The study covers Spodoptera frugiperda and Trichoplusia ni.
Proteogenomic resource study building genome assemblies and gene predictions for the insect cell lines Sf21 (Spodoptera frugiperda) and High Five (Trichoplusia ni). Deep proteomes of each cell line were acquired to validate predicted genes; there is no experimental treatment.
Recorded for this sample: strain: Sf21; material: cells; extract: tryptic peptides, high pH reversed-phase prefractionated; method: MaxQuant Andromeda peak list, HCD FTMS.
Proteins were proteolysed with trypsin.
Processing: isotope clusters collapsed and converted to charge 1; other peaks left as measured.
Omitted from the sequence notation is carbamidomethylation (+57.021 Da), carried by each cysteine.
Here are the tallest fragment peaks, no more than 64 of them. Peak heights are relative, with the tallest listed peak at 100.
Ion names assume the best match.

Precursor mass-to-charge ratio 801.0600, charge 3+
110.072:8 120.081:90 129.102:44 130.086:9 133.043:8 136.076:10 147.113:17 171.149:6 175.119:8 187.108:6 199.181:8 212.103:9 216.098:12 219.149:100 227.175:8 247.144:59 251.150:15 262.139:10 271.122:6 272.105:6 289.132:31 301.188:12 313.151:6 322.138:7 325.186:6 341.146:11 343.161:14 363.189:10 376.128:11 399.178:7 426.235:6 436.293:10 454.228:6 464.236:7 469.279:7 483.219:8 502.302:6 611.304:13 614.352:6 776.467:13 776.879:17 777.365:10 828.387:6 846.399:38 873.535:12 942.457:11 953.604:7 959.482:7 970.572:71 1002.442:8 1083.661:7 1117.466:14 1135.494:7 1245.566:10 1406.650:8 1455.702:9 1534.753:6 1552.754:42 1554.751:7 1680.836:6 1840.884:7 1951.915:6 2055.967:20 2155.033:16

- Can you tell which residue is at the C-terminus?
  Lysine (K)

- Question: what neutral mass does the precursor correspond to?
  It is 2400.158 Da, since (m/z − 1.00728) × 3 gives that value.

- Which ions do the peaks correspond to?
  y(1) +K = 147.113; y(2) +D = 262.139; y(3) +T = 363.189; y(4) +T = 464.236; y(5) +F = 611.304; y(8) +EFD = 1002.442; y(9) +D = 1117.466; y(10) +K = 1245.566; y(12) +PL = 1455.702; y(13) +P = 1552.754; y(13)^2+ = 776.879; y(14) +K = 1680.836; y(15) +C = 1840.884; y(17) +SQ = 2055.967; y(18) +V = 2155.033; b(2) +FV = 247.144; y(1)-H2O = 129.102; y(1)-NH3 = 130.086; y(13)-H2O = 1534.753; y(16)-NH3 = 1951.915; a(2) = 219.149; int. VS = 187.108; int. SQ = 216.098; int. CK = 289.132; int. SQC = 376.128; int. KPPL = 436.293; imm F = 120.081; imm C(cam) = 133.043

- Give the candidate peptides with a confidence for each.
  FVVSQCKPPLKDEFDFTTDK (prob. 99%)

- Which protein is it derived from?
  Geranylgeranyl transferase type-2 subunit alpha (SFRICE_003223, A0A2H1VLJ4, Spodoptera frugiperda), residues 152 to 171 (shared; other genes: 1).

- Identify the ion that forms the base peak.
  The annotation at m/z 219.149 is a(2), which stands for the first 2 residues (FV), charge 1+, minus CO.

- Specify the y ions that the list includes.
  y1, y2, y3, y4, y5, y8, y9, y10, y12, y13, y14, y15, y17 and y18.